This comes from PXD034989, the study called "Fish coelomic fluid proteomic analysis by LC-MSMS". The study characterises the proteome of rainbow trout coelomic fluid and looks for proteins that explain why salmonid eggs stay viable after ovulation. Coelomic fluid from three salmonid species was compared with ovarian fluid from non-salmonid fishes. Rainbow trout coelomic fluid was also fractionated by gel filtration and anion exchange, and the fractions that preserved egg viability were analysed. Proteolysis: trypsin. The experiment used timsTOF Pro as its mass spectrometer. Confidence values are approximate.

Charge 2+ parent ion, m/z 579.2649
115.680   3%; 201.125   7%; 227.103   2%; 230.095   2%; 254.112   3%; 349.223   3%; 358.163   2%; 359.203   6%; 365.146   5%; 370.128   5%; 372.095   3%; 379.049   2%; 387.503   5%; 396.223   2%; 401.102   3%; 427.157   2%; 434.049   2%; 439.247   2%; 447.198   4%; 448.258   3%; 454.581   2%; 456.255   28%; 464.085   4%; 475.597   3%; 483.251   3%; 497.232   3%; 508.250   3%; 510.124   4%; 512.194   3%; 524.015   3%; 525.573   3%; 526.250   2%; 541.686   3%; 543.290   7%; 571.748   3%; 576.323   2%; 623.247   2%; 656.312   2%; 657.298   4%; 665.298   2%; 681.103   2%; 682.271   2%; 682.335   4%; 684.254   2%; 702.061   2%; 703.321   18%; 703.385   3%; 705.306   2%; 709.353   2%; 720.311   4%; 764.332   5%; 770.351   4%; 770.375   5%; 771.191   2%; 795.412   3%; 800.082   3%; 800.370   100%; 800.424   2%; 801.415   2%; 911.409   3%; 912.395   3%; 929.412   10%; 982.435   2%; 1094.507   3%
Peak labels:
359.203,y3
456.255,y4
543.290,y5
703.321,y6
800.370,y7
929.412,y8
358.163,b3
911.409,y8-H2O
201.125,a2
227.103,internal EP
Putative IDs:
#1 EVEPC[+57.0215]SPPSR (0.99)
Mods: carbamidomethylation on C5 | Intensity explained: 54% | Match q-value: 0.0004 | Precursor neutral mass: 1156.515 Da | Residues whose order the peaks leave open: E1-V2, P8-R10